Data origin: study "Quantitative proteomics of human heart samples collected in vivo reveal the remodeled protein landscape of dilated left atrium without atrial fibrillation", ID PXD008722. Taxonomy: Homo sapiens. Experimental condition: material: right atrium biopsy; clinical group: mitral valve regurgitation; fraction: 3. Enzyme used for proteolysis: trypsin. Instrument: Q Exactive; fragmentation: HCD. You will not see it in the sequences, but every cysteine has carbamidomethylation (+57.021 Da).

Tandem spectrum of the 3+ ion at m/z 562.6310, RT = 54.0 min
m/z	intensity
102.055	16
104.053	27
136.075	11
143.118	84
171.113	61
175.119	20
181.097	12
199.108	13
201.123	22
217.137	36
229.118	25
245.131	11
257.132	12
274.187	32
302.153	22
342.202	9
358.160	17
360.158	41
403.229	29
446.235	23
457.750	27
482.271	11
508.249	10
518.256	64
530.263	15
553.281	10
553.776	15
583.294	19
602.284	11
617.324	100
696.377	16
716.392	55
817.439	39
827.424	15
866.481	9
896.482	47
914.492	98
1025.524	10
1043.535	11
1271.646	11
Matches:
  AVMIDLEPTVVDEVR | almost certain, 99%
PTMs: none | Molecular formula: C73H124N18O25S | Calculated monoisotopic mass: 1684.8706 Da | Matched intensity: 86% | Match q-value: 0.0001 | Protein match: Tubulin alpha-8 chain (TUBA8, Q9NY65) | Taxon: Homo sapiens | Observed mass: 1684.871 Da | Order taken from the database: A1-V2
Explained peaks:
102.06 → imm. E
104.05 → imm. M
143.12 → a2
171.11 → b2
175.12 → y1
181.10 → internal-PT-H2O
199.11 → internal-PT
201.12 → internal-TV
217.14 → internal-MI-CO
229.12 → internal-ID
245.13 → internal-MI
274.19 → y2
302.15 → b3
342.20 → internal-IDL
358.16 → internal-DLE
360.16 → internal-MID
403.23 → y3
457.75 → y8++
518.26 → y4
530.26 → b5
617.32 → y5
716.39 → y6
817.44 → y7
896.48 → y8-H2O
914.49 → y8
1025.52 → y9-H2O
1043.54 → y9
1271.65 → y11